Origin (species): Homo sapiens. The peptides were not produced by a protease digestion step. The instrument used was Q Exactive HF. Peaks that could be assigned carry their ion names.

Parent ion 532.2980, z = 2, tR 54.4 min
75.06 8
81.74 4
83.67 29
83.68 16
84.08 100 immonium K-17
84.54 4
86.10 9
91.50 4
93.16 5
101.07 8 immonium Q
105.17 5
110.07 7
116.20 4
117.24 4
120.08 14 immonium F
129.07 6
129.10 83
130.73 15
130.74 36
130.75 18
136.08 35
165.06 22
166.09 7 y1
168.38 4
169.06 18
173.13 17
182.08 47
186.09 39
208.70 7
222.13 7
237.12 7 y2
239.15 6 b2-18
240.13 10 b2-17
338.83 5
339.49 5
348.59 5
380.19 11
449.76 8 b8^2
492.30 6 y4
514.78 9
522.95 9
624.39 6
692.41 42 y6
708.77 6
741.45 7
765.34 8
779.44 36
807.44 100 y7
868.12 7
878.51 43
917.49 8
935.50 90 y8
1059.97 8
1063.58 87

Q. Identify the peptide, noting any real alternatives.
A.
1. KQDTVRVAF | 99%

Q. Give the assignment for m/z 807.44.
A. Identity of m/z 807.44: y7 - the last 7 residues (DTVRVAF), charge 1+.

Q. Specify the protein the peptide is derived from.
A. Maestro heat-like repeat-containing protein family member 1 (MROH1, Q8NDA8), residues 177 to 185.

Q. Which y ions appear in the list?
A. y1, y2, y4, y6, y7 and y8.